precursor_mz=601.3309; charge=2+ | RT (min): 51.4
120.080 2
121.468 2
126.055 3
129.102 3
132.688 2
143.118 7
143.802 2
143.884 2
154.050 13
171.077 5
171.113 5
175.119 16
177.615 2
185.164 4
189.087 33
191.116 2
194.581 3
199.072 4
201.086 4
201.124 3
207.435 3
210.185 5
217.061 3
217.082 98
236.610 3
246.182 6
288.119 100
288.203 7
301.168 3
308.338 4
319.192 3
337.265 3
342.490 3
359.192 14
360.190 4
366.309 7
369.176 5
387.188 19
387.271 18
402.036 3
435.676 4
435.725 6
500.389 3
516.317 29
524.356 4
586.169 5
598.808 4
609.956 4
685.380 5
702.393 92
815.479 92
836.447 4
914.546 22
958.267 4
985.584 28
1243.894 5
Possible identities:
  SEAVIWEVLR (confidence 99%)
Bonds covered: 8 of 9; Measured neutral mass: 1200.647 Da; Order taken from the database: S1-E2
Peak annotations: 175.119 -> y1, 288.203 -> y2, 387.271 -> y3, 516.317 -> y4, 702.393 -> y5, 815.479 -> y6, 914.546 -> y7, 985.584 -> y8, 217.082 -> b2, 288.119 -> b3, 387.188 -> b4, 199.072 -> b2-H2O, 369.176 -> b4-H2O, 189.087 -> a2, 359.192 -> a4, 143.118 -> internal-AV-CO, 171.113 -> internal-AV, 201.086 -> internal-EA

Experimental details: The sample comes from Homo sapiens. For these spectra the fragmentation method was HCD.